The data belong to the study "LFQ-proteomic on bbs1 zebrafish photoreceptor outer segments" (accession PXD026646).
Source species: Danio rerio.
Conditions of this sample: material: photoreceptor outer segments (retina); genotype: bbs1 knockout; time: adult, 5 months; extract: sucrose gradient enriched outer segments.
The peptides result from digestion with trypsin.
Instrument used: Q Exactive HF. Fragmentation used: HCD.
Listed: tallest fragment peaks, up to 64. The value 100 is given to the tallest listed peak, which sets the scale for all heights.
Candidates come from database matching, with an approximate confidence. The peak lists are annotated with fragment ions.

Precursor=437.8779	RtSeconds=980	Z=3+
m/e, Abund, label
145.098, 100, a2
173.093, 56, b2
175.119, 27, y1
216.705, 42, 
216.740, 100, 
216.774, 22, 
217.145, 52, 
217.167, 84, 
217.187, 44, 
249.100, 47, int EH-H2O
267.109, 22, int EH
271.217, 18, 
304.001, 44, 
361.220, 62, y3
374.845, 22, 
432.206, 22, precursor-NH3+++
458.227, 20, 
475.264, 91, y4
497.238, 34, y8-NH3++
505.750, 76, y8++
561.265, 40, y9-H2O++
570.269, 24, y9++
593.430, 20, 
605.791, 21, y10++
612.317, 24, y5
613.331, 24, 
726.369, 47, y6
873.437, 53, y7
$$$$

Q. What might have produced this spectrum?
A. TAEHFNHNSVR
Confidence: very strong

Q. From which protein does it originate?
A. Serine/threonine-protein phosphatase (ppp3cca, A0A286YA34), residues 242 to 252.

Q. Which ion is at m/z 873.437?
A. m/z 873.437 is due to y7, that is, the last 7 residues (FNHNSVR), charge 1+.

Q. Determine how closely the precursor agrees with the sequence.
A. Theoretical m/z = 437.8778, thus error = +0.2 ppm.

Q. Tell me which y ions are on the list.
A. y1, y3, y4, y5, y6, y7, y8, y9 and y10.